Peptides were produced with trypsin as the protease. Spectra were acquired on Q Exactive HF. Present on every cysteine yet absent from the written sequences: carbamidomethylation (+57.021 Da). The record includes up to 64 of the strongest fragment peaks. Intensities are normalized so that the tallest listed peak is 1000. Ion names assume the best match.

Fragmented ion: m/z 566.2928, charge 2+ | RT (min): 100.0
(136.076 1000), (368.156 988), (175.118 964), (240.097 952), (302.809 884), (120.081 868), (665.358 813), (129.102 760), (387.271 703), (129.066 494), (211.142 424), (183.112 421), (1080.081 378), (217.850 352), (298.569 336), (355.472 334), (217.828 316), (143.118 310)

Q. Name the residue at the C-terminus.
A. R (arginine).

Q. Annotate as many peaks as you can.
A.
136.076,immonium Y
175.118,y1
240.097,b2
368.156,b3
387.271,y3
665.358,y5

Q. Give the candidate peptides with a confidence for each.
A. [Gln->pyro-Glu]-QQQVYDLVR
Chance of being right: 0.99

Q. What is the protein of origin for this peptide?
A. LexA repressor (lexA, B4EYR3, Proteus mirabilis), residues 8 to 16.